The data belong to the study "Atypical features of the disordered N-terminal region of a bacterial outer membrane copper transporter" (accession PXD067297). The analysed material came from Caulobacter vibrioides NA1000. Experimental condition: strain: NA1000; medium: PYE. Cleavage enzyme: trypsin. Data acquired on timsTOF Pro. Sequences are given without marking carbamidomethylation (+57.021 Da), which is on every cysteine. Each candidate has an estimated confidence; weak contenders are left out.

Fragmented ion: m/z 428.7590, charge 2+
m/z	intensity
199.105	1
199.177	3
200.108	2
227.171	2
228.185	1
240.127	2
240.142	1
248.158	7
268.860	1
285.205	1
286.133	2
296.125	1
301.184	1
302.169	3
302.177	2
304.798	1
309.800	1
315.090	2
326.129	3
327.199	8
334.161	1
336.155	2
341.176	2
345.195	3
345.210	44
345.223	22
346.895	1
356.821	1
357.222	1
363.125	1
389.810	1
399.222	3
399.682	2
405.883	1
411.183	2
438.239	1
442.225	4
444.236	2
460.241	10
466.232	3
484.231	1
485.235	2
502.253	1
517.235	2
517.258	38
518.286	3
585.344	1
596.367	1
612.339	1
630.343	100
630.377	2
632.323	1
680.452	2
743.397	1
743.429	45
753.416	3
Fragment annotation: y(2)+ 248.158, y(3)+ 345.210, y(4)+ 460.241, y(5)+ 517.258, y(6)+ 630.343, y(7)+ 743.429, b(2)+ 227.171, y(3)-H2O+ 327.199, y(4)-H2O+ 442.225, y(6)-H2O+ 612.339, a(2)+ 199.177, int. PT 199.105, int. LIGD 399.222
First choice: LLIGDPTK, probability 99%
Modified residues: none
Precursor error: -3.6 ppm
Matched intensity: 74%
Source protein: GDP-mannose 4,6-dehydratase (gmd, A0A0H3C5Y5)
Measured neutral mass: 855.503 Da
Cleavage: one end was not made by the enzyme
Residues the ladder does not order: T7-K8